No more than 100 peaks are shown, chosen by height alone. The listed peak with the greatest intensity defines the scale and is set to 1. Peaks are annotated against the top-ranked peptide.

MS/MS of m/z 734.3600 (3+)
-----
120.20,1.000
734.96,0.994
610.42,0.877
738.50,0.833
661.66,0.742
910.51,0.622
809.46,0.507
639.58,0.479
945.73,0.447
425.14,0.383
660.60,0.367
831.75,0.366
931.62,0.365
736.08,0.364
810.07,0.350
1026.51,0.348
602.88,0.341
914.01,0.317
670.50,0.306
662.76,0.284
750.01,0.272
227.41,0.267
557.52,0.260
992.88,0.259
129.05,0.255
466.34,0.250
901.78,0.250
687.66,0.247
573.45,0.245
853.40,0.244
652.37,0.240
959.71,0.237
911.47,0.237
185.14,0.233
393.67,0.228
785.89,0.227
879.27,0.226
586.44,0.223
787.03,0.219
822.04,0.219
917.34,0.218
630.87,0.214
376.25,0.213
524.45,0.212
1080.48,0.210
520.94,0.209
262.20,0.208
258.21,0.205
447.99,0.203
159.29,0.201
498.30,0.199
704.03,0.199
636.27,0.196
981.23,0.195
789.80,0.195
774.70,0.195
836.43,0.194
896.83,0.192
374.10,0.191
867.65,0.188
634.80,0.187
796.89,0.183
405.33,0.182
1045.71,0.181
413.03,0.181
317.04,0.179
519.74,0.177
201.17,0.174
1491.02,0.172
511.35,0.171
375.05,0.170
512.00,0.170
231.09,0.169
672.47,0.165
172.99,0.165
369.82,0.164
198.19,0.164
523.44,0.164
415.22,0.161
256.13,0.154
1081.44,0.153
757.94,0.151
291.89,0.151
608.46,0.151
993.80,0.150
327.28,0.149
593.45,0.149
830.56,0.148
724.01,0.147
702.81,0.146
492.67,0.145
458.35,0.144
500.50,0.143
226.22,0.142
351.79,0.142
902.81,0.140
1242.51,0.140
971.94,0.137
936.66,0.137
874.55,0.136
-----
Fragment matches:
* 262.20 = y2+ +SR
* 376.25 = y3+ +N
* 523.44 = y4+ +F
* 610.42 = y5+ +S
* 738.50 = y6+ +Q
* 369.82 = y6++
* 809.46 = y7+ +A
* 405.33 = y7++
* 910.51 = y8+ +T
* 602.88 = y10++ +FF
* 757.94 = y13++ +PVN
* 458.35 = b5+
* 573.45 = b6+ +D
* 256.13 = b3-H2O+
* 327.28 = b4-H2O+
* 159.29 = a2+
* 120.20 = immonium F
* 911.47 = y8+ isotope
Best match: VSSALDNPVNFFTAQSFNSR
Confidence: 99%
PTMs: none; Chemical formula: C97H145N27O32; Calculated monoisotopic mass: 2200.0549 Da; Matched intensity: 25%; Bonds covered: 11 of 19; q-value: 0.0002; Precursor neutral mass: 2200.058 Da

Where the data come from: Sample from Methylorubrum extorquens PA1. The digestion used trypsin. Data were collected with HCD fragmentation on Orbitrap Fusion. Low-resolution MS/MS; allow 0.5 m/z on fragment masses.